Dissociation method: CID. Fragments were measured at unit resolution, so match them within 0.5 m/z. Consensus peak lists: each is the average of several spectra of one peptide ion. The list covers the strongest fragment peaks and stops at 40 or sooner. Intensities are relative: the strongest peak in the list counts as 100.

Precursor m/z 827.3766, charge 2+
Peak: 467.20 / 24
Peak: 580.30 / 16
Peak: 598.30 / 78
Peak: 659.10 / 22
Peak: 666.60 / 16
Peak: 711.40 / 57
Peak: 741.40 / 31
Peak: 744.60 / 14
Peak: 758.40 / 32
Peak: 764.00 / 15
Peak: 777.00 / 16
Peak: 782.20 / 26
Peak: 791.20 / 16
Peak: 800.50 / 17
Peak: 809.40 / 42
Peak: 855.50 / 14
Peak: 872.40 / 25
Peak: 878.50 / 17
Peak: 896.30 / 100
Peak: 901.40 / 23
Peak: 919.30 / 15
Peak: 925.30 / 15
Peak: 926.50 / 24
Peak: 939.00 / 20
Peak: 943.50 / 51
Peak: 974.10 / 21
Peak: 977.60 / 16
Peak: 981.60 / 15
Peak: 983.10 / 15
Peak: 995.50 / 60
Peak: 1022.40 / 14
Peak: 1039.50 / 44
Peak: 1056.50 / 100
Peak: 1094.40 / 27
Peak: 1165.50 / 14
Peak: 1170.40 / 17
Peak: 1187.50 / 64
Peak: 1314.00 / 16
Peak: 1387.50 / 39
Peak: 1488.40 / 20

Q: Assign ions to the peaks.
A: y(8)+ 896.30, b(10)+ 1056.50, y(5)+ 598.30, b(11)+ 1187.50, y(9)+ 995.50, y(6)+ 711.40, b(9)+ 943.50, b(10)-NH3+ 1039.50, b(13)+ 1387.50, b(7)+ 758.40, y(10)+ 1094.40, y(7)+ 782.20, b(8)+ 872.40, y(4)+ 467.20, b(9)-NH3+ 926.50, b(6)+ 659.10, b(11)-NH3+ 1170.40, y(5)-H2O+ 580.30, b(9)-H2O+ 925.30

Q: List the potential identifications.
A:
* ENNSDVVNAIMSLTM(ox) (confidence 0.99)

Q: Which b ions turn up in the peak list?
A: b6, b7, b8, b9, b10, b11 and b13.

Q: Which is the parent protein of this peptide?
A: Nascent polypeptide-associated complex subunit alpha (egd2, P87147), residues 159 to 173.